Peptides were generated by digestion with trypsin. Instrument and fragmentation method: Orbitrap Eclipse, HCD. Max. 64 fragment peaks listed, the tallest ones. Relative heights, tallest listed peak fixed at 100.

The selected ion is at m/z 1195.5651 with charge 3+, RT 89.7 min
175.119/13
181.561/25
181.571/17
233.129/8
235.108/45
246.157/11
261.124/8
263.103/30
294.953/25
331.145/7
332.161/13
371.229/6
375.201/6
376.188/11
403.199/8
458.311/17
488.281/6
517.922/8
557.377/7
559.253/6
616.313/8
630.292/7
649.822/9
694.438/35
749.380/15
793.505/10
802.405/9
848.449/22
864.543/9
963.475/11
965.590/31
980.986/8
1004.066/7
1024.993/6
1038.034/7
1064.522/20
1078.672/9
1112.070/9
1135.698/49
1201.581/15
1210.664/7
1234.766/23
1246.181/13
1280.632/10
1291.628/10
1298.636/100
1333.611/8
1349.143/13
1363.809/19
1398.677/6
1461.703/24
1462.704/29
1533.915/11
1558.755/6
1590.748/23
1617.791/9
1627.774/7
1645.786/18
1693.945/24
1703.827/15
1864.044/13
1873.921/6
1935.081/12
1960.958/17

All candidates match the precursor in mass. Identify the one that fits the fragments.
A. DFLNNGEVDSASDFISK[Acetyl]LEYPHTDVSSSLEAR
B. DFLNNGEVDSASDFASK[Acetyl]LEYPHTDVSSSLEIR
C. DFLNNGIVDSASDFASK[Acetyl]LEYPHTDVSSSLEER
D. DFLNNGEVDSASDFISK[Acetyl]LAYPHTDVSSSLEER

A, sequence DFLNNGEVDSASDFISK[Acetyl]LEYPHTDVSSSLEAR.

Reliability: 99%
Explained peaks: 175.12 y1 | 233.13 internal-YP-CO | 235.11 a2 | 246.16 y2 | 261.12 internal-YP | 263.10 b2 | 371.23 internal-ISK[Acetyl] | 375.20 y3 | 376.19 b3 | 488.28 y4 | 649.82 y12 2+ | 749.38 y7 | 848.45 y8 | 963.48 y9 | 980.99 y17 2+ | 1064.52 y10 | 1201.58 y11 | 1280.63 y12-H2O | 1298.64 y12 | 1461.70 y13 | 1462.70 y26 2+ | 1590.75 y14 | 1703.83 y15 | 1873.92 y16 | 1960.96 y17